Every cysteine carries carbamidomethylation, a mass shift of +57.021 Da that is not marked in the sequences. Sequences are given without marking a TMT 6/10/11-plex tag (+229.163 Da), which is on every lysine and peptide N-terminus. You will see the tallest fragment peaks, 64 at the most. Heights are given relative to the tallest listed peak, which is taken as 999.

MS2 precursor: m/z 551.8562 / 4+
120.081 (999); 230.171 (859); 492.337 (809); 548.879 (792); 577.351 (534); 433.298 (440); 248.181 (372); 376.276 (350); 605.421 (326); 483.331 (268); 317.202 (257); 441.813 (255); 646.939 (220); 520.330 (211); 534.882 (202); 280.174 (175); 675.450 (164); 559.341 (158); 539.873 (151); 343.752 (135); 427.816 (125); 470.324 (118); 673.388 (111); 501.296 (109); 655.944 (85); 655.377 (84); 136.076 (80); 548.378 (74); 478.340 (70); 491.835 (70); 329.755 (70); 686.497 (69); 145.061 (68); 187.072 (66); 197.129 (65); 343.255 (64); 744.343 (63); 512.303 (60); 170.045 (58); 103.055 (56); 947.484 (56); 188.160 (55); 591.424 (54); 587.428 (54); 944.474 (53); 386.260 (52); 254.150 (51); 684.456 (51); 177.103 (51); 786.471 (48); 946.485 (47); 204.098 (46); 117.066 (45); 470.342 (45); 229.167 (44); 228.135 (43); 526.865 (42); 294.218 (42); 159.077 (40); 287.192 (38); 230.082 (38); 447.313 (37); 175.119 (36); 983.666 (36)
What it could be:
1. KVPVTILTGFLGSGK (prob. 0.99)
Elemental formula: C95[13C]12H181N20[15N]3O25
Theoretical neutral mass: 2203.3913 Da
Precursor mass error: +2.0 ppm
Backbone bonds with an ion: 12 of 14
Order not fixed by the main ion series: P3-V4, F10-L11
Fragment matches:
120.081 (999) (immonium F); 230.171 (859) (cleaved tag); 492.337 (809) (b5++); 548.879 (792) (b6++); 577.351 (534) (y4); 433.298 (440) (y2); 248.181 (372) (unknown); 376.276 (350) (y1); 605.421 (326) (b7++); 483.331 (268) (b5-H2O++); 317.202 (257) (unknown); 441.813 (255) (b4++); 646.939 (220) (b8-H2O++); 520.330 (211) (y3); 534.882 (202) (unknown); 280.174 (175) (y4-H2O++); 675.450 (164) (b9-H2O++); 559.341 (158) (y4-H2O); 539.873 (151) (b6-H2O++); 343.752 (135) (b2++); 427.816 (125) (unknown); 470.324 (118) (unknown); 673.388 (111) (unknown); 501.296 (109) (unknown); 655.944 (85) (b8++); 655.377 (84) (unknown); 136.076 (80) (unknown); 548.378 (74) (unknown); 478.340 (70) (unknown); 491.835 (70) (unknown); 329.755 (70) (unknown); 686.497 (69) (b2); 145.061 (68) (internal-GS); 187.072 (66) (unknown); 197.129 (65) (internal-VP); 343.255 (64) (unknown); 744.343 (63) (unknown); 512.303 (60) (unknown); 170.045 (58) (unknown); 103.055 (56) (unknown); 947.484 (56) (unknown); 188.160 (55) (unknown); 591.424 (54) (unknown); 587.428 (54) (b1); 944.474 (53) (unknown); 386.260 (52) (unknown); 254.150 (51) (unknown); 684.456 (51) (b9++); 177.103 (51) (unknown); 786.471 (48) (unknown); 946.485 (47) (unknown); 204.098 (46) (unknown); 117.066 (45) (internal-GS-CO); 470.342 (45) (unknown); 229.167 (44) (unknown); 228.135 (43) (unknown); 526.865 (42) (unknown); 294.218 (42) (b1++); 159.077 (40) (internal-TG); 287.192 (38) (unknown); 230.082 (38) (unknown); 447.313 (37) (unknown); 175.119 (36) (unknown); 983.666 (36) (b5)

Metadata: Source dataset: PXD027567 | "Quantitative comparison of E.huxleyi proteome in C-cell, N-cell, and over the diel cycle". In terms of species, the sample is from Emiliania huxleyi. Enzyme used for proteolysis: trypsin. Fragmentation by HCD; spectra measured on Q Exactive HF.